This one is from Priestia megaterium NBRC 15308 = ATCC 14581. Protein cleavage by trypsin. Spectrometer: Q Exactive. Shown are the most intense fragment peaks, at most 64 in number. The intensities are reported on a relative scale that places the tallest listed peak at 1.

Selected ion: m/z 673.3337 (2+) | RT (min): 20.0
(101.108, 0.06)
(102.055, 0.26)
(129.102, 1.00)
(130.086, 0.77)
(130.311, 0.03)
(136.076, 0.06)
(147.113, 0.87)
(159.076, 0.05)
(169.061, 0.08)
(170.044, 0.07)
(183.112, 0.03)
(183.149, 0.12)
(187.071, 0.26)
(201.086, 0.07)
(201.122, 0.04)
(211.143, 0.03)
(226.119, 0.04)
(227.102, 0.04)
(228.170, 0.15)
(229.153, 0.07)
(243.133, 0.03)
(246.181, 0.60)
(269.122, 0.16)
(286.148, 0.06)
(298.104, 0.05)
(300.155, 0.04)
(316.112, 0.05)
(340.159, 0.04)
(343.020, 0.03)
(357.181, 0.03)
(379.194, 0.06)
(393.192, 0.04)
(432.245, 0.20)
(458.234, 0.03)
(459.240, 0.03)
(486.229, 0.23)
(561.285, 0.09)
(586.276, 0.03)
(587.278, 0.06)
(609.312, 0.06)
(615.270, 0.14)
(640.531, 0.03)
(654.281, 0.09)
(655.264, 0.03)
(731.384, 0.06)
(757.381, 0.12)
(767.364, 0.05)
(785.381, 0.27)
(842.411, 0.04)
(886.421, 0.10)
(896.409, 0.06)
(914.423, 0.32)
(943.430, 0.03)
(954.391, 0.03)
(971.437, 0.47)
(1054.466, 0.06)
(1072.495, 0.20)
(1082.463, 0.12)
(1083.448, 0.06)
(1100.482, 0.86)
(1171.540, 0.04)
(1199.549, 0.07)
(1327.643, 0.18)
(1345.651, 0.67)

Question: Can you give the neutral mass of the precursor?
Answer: First m/z − 1.00728, then × 2: 1344.653 Da.

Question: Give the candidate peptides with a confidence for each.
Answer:
  ERAEEGLEGEVK (high)

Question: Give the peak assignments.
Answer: Imm-K (101.108), a1 (102.055), y1-H2O (129.102), y1-NH3 (130.086), y1 (147.113), internal EG-CO (159.076), internal EG-H2O (169.061), internal EG (187.071), internal AE (201.086), y2-H2O (228.170), y2-NH3 (229.153), internal LE (243.133), y2 (246.181), b2-NH3 (269.122), b2 (286.148), internal EEG-H2O (298.104), internal EGL (300.155), internal EEG (316.112), b3-NH3 (340.159), b3 (357.181), b7++ (393.192), y4 (432.245), a4 (458.234), b4 (486.229), y5 (561.285), a5 (587.278), b5 (615.270), b6-H2O (654.281), b6-NH3 (655.264), y7 (731.384), a7 (757.381), b7-H2O (767.364), b7 (785.381), y8-H2O (842.411), a8 (886.421), b8-H2O (896.409), b8 (914.423), b9 (971.437), b10-H2O (1082.463), b10-NH3 (1083.448), b10 (1100.482), b11 (1199.549), precursor (1345.651)